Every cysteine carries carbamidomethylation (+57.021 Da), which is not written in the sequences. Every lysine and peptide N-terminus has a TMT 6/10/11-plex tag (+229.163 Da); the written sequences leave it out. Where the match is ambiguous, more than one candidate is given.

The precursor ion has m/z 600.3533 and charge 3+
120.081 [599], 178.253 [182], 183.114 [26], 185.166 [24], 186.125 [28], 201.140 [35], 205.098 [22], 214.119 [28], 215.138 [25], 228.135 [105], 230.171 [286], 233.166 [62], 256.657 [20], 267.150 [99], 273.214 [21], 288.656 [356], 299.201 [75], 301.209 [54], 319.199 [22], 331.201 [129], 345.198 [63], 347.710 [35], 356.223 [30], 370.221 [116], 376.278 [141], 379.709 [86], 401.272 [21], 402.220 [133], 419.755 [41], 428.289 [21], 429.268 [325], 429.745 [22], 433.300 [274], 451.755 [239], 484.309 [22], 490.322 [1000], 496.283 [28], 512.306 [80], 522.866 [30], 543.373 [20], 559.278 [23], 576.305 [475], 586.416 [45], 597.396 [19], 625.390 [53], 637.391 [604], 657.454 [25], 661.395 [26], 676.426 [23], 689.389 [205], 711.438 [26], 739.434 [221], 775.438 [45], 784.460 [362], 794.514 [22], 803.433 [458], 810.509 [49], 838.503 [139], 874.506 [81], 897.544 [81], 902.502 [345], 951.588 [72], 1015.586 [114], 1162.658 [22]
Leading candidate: AQM[+15.9949]INVLFFGGK
Chance of being right: 0.99
Elemental formula: C78[13C]8H137N17[15N]2O20S; Calculated mass: 1798.0217 Da; Precursor error: +9.1 ppm; Bond coverage: 11 of 11; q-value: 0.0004; Protein match: Sialate O-acetylesterase domain-containing protein (Dhaf_1596, B8FPC0); Position in protein: 255-266; Protein's organism: Desulfitobacterium hafniense; Observed mass: 1798.038 Da; Residues the ladder does not order: none
Peaks accounted for:
ion	m/z
immonium F	120.081
internal NV-CO	186.125
internal FG	205.098
internal NV	214.119
internal IN	228.135
intact tag	230.171
a1	273.214
b1	301.209
y4++	319.199
y1	376.278
a2	401.272
b2	429.268
y2	433.300
y3	490.322
b3-CH4SO	512.306
b3-NH3	559.278
b3	576.305
b4-CH4SO	625.390
y4	637.391
a4	661.395
b4	689.389
b5-CH4SO	739.434
a5	775.438
y5	784.460
b5	803.433
b6-CH4SO	838.503
a6	874.506
y6	897.544
b6	902.502
b7-CH4SO	951.588
b7	1015.586
b8	1162.658

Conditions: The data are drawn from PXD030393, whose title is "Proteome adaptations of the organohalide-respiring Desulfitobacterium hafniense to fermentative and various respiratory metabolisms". Source organism: Desulfitobacterium hafniense DCB-2. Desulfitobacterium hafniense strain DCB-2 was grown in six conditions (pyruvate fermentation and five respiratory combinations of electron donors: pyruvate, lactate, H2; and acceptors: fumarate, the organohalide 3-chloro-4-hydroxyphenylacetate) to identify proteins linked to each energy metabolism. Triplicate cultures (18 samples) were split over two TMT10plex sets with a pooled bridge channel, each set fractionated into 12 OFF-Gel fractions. The sample: strain: DCB-2; material: cells; extract: OFF-Gel peptide fraction; fraction: 12. Enzyme: trypsin. Fragmentation by HCD; spectra measured on Orbitrap Fusion Lumos.